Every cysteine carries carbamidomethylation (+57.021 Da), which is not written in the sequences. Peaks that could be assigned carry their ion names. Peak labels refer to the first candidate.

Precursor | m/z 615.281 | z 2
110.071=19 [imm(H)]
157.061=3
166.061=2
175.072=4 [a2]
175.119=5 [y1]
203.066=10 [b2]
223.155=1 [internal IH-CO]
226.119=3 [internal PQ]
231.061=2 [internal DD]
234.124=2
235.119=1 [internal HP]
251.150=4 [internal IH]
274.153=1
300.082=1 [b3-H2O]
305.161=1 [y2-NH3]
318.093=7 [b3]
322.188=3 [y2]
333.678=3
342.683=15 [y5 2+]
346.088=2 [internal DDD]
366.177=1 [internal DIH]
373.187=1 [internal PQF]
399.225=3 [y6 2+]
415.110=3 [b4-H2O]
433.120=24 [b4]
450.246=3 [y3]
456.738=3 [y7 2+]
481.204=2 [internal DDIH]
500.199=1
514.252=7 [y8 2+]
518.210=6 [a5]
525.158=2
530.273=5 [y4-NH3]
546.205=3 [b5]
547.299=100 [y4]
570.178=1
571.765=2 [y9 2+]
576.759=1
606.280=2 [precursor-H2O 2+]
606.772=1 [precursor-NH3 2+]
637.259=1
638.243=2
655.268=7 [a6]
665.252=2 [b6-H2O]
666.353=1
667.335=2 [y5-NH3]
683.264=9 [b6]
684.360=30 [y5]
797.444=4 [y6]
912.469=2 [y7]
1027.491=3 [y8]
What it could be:
- SDDDIHPQFR | near certain, 99%
PTMs: none; Formula: C52H76N16O19; Monoisotopic mass: 1228.5473 Da; Backbone bonds with an ion: 9 of 9; Neutral mass: 1228.547 Da; Stretches of unproven order: none

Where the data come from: The sample: run type: standard. The data were collected using HCD fragmentation. Sample: chemically synthesised peptides.